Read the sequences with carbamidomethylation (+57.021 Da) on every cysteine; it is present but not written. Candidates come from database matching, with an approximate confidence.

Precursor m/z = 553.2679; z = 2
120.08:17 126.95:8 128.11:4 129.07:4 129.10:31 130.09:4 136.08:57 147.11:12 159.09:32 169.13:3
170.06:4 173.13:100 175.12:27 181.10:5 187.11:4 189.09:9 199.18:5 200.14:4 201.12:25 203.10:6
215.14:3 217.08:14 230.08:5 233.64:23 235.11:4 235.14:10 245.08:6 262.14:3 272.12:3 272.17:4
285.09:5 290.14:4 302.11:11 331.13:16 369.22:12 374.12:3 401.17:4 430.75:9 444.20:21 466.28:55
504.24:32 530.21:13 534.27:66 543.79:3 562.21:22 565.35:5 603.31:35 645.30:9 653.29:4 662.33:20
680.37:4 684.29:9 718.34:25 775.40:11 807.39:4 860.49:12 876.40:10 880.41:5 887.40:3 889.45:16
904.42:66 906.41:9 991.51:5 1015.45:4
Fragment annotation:
175.12	y1
290.14	y2
534.27	y4
662.33	y5
775.40	y6
889.45	y7
217.08	b2
331.13	b3
444.20	b4
645.30	y5-NH3
189.09	a2
120.08	immonium F
Best match: TDNLQPFDR
Confidence: 0.99
Next best: none close
Mods: none
Chemical formula: C47H72N14O17
Theoretical neutral mass: 1104.5200 Da
Bonds covered: 6 of 8
Protein: TOM1-like protein 2 (Tom1l2, A0A2B4SKC6)
Position in protein: 449-457
Protein's organism: Stylophora pistillata
Stretches of unproven order: T1-D2, P6-F7

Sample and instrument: The peptides result from digestion with trypsin. Fragmentation by HCD.